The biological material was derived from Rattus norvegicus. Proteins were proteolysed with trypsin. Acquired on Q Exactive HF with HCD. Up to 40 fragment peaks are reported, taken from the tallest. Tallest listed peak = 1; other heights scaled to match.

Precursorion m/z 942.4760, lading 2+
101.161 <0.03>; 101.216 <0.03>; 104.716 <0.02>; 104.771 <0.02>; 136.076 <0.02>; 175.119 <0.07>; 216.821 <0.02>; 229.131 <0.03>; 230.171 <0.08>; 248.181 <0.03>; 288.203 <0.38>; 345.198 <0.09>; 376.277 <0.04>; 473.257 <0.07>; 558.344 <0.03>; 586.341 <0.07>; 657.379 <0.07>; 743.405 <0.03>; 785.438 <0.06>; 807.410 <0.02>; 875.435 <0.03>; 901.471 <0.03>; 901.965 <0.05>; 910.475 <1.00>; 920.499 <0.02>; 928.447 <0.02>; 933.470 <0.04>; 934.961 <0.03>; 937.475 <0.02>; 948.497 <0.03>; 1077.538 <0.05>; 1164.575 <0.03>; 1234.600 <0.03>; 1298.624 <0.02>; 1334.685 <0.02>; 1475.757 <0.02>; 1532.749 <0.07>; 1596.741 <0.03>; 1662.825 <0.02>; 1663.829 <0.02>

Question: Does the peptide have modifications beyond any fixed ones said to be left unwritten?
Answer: Reportable modification: yes; a TMT 6/10/11-plex tag on the N-terminus and oxidation on M11.

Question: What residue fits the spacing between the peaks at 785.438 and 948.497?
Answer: The separation is 163.059, consistent with tyrosine (Y) at residue mass 163.063.

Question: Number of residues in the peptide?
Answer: Residue count: 14.

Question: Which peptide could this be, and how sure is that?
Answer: (tmt)-DQLAQYESGLM(ox)DLR - 99%

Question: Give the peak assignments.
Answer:
136.076 immonium Y
175.119 y1
230.171 tag ion
288.203 y2
345.198 b1
473.257 b2
558.344 a3
586.341 b3
657.379 b4
743.405 y7-CH4SO
785.438 b5
807.410 y7
910.475 precursor-CH4SO²⁺
933.470 precursor-H2O²⁺
948.497 b6
1077.538 b7
1164.575 b8
1334.685 b10
1475.757 y13-CH4SO
1532.749 b12-CH4SO
1596.741 b12

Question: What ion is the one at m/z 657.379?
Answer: m/z 657.379 represents b4, namely the first 4 residues (DQLA), charge 1+.

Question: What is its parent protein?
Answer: Laminin subunit alpha-5 (Lama5, F1MAN8), residues 2370 to 2383.

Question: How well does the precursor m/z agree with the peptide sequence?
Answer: Theory gives m/z 942.4722; the error is then +4.1 ppm.